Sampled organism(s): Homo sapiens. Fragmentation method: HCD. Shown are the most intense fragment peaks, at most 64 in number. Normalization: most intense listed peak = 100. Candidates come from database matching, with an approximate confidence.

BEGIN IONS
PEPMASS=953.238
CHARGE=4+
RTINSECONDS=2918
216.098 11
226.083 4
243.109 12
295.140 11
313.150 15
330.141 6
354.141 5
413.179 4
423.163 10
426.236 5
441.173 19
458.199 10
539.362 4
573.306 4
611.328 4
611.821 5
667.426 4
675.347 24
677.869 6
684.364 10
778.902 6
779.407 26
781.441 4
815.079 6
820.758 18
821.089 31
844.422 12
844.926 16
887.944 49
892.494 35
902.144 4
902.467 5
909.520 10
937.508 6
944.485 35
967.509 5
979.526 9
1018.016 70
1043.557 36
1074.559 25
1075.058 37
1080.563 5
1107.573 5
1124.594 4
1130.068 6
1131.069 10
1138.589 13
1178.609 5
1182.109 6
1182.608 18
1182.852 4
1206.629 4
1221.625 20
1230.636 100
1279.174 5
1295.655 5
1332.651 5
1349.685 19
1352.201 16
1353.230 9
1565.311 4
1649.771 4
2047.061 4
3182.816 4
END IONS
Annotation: y8 937.508; y11++ +NFR 677.869; y13++ +SD 778.902; y14++ +M 844.422; y15++ +S 887.944; y16++ +L 944.485; y17++ +F 1018.016; y18++ +I 1074.559; y19++ +Q 1138.589; y20++ +S 1182.109; y21++ +P 1230.636; y21+++ 820.758; b10++ 611.821; y19-NH3++ 1130.068; y21-H2O++ 1221.625; internal-SQ 216.098; internal-QN 243.109; internal-QPS-H2O 295.140; internal-QPS 313.150; internal-SQN 330.141; internal-PSQI 426.236; internal-SQNQ 458.199; internal-PSQIF 573.306; y21+++ isotope 821.089; y14++ isotope 844.926; y18++ isotope 1075.058
Best match: (+42.01)-MHSLRLLSQNQPSQIFLSMSDNFRPVQPLNNR
Conf.: high, 90%
Mods: acetylation on the N-terminus
Matched intensity: 60%
Protein's organism: Homo sapiens
Observed mass: 3808.923 Da
Stretches of unproven order: M1-N10, S20-D21, N22-R24, P25-R32